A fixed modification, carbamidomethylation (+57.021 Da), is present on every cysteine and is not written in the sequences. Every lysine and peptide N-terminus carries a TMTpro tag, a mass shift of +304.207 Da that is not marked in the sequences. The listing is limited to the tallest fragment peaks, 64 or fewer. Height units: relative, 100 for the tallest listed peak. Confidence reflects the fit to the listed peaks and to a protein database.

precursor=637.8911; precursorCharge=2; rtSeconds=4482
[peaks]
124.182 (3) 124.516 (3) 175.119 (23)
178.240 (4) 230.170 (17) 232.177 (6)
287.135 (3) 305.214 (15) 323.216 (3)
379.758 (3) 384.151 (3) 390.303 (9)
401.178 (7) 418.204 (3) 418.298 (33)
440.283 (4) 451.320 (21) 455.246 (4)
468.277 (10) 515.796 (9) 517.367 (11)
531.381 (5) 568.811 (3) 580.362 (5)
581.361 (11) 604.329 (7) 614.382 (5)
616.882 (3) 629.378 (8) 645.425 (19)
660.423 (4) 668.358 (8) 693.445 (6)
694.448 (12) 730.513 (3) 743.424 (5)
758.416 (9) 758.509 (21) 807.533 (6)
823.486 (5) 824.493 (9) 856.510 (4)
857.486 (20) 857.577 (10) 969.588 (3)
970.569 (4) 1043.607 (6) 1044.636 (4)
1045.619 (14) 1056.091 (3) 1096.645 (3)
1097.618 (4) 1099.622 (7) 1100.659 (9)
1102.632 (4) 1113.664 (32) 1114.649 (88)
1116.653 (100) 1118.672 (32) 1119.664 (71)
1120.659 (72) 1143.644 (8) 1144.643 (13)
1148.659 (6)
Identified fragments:
y1+ +R	175.119
y3+ +NE	418.204
y6+ +QLV	758.416
y7+ +V	857.486
b1+ +I	418.298
b2+ +V	517.367
b3+ +Q	645.425
b4+ +L	758.509
b5+ +V	857.577
b7+ +NE	1100.659
y2-NH3+	287.135
y3-NH3+	401.178
a1+	390.303
a4+	730.513
parent-NH3++	629.378
int VQLV	440.283
cleaved tag	305.214
Potential peptides: {"IVQLVNER": 0.99}
Molecular formula: C50[13C]7H100N14[15N]2O16 | Explained intensity: 24% | Protein's organism: Homo sapiens | Observed mass: 1273.768 Da | Peptide ends: one end was not made by the enzyme | Residues the ladder does not order: N6-E7

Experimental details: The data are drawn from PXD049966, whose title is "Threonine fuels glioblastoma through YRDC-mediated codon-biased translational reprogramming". The biological source of the sample is Homo sapiens. Recorded for this sample: strain: GSC456; material: glioblastoma stem cells; health: glioblastoma; fraction: 04. The peptides result from digestion with trypsin. Mass spectrometer: Orbitrap Fusion Lumos. Fragmentation method: HCD.